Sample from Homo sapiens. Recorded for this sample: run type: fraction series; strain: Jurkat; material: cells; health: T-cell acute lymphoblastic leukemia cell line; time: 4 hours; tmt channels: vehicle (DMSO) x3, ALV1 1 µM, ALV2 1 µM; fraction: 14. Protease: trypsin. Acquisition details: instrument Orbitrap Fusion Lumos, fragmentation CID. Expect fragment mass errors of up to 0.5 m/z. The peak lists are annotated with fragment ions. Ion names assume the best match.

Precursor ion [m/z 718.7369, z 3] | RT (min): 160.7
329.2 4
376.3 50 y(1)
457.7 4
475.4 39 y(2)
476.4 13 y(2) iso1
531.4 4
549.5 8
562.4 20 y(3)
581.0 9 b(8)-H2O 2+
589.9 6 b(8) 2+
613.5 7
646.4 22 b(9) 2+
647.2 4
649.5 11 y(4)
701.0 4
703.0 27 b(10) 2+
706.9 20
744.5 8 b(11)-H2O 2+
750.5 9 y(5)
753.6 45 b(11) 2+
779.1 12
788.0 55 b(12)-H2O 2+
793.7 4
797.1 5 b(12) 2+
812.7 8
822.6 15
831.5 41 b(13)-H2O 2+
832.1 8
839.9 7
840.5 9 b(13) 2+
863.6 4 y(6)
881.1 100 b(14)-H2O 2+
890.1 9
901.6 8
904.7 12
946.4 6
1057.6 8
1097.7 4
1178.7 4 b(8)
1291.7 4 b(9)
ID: [TMT6plex]-EPTIDETYILTSSVK[TMT6plex]
Reliability: 0.99
Mods: a TMT 6/10/11-plex tag on the N-terminus and a TMT 6/10/11-plex tag on K15
Formula: C91[13C]8H162N18[15N]2O32
Explained intensity: 76%
Protein's organism: Homo sapiens
Residues whose order the peaks leave open: E1-Y8